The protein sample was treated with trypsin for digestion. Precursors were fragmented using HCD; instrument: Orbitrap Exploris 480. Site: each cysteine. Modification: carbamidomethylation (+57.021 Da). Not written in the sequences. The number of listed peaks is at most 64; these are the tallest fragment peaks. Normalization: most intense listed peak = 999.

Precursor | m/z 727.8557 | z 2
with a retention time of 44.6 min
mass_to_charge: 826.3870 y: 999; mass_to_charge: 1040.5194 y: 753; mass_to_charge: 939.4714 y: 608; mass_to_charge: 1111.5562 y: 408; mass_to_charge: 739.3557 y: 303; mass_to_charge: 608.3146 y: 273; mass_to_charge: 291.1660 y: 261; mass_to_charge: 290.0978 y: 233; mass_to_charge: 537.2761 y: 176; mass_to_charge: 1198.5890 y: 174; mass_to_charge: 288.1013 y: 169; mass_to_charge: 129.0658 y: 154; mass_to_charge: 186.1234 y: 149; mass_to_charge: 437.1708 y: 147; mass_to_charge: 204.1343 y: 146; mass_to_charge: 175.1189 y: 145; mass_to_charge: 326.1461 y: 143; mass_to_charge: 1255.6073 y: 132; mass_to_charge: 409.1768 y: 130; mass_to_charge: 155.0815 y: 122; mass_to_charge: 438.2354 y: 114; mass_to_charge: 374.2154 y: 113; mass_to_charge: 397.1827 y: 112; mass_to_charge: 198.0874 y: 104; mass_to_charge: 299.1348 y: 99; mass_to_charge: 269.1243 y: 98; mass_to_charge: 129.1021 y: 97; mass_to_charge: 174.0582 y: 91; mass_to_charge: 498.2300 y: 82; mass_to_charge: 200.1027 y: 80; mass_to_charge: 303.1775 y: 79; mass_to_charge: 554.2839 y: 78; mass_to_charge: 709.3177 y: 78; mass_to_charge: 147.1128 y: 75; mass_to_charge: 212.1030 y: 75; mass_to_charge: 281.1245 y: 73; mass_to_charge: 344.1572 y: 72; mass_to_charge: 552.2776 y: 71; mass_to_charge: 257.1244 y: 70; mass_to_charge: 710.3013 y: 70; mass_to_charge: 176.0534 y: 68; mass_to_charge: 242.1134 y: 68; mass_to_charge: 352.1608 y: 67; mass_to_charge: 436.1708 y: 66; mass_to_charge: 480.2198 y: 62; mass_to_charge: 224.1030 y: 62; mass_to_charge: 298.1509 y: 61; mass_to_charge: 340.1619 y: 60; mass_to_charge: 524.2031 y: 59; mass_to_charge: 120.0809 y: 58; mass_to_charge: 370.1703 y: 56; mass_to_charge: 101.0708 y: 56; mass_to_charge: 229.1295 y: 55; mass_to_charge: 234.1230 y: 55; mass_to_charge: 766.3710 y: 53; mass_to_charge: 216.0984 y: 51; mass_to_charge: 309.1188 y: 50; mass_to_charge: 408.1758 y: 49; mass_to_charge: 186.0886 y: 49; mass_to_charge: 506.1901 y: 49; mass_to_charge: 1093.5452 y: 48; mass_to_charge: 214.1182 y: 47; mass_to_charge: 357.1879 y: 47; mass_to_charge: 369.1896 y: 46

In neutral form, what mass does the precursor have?
1453.697 Da, found by subtracting 1.00728 from the m/z and multiplying the difference by 2.

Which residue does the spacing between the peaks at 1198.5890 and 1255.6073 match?
Gap: 57.0183 | Match: glycine (G) | Residue mass: 57.0215

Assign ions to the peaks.
175.1189 [y1], 303.1775 [y3], 374.2154 [y4], 537.2761 [y5], 608.3146 [y6], 739.3557 [y7], 826.3870 [y8], 939.4714 [y9], 1040.5194 [y10], 1111.5562 [y11], 1198.5890 [y12], 1255.6073 [y13], 129.0658 [b2], 200.1027 [b3], 257.1244 [b4], 344.1572 [b5], 229.1295 [y2-NH3], 357.1879 [y4-NH3], 1093.5452 [y11-H2O], 326.1461 [b5-H2O], 397.1827 [b6-H2O], 498.2300 [b7-H2O], 101.0708 [a2], 186.0886 [int GAG], 198.0874 [int AGS-H2O], 216.0984 [int AGS]

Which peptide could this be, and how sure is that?
AGAGSATLSMAYAGAR, 99%

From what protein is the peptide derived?
Malate dehydrogenase, mitochondrial (Mdh2, P08249), residues 242 to 257.